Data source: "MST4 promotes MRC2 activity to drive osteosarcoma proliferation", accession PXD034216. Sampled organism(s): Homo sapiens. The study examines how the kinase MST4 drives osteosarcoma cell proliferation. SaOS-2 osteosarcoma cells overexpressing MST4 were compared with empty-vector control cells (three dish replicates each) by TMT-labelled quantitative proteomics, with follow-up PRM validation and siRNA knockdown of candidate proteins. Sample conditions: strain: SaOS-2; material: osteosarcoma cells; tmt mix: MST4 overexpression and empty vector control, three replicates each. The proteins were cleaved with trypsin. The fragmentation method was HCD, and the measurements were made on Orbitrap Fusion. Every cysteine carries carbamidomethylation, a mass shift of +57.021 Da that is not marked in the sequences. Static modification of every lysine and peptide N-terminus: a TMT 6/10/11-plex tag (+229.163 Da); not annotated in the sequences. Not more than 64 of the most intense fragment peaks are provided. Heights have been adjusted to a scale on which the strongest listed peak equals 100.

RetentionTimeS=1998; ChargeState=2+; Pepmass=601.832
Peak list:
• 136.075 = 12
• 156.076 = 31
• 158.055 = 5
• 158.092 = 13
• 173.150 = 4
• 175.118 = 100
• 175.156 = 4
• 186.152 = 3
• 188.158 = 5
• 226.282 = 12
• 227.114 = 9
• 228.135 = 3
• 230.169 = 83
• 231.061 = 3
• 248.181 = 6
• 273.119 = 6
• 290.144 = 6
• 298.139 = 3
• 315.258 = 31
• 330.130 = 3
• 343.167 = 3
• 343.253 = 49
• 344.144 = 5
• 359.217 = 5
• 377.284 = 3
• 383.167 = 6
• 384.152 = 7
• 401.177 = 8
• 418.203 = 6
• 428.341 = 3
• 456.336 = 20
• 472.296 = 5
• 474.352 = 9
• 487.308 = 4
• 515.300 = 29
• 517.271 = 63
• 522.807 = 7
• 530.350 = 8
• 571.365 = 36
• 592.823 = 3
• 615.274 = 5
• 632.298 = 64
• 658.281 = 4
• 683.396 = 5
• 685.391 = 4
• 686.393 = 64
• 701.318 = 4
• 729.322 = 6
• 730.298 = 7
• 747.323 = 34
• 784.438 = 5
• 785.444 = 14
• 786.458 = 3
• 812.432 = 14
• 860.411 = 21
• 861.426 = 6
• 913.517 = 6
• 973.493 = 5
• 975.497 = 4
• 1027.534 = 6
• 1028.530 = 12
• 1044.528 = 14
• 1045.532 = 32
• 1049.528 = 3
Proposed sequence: ILN[+0.9840]DVQDR
Certainty: 0.99
Theoretical neutral mass: 1201.6506 Da
Intensity explained: 67%
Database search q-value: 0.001
Measured neutral mass: 1201.649 Da
Peak annotations:
y1 +R: 175.118
y2 +D: 290.144
y3 +Q: 418.203
y4 +V: 517.271
y5 +D: 632.298
y6 +N[+0.9840]: 747.323
y7 +L: 860.411
b1 +I: 343.253
b2 +L: 456.336
b3 +N[+0.9840]: 571.365
b4 +D: 686.393
b6 +VQ: 913.517
y1-NH3: 158.092
y2-NH3: 273.119
y3-NH3: 401.177
y5-NH3: 615.274
y6-NH3: 730.298
a1: 315.258
a2: 428.341
parent-H2O(2+): 592.823
internal VQ: 228.135
internal N[+0.9840]D: 231.061
internal N[+0.9840]DV: 330.130
internal LN[+0.9840]D: 344.144
cleaved tag: 230.169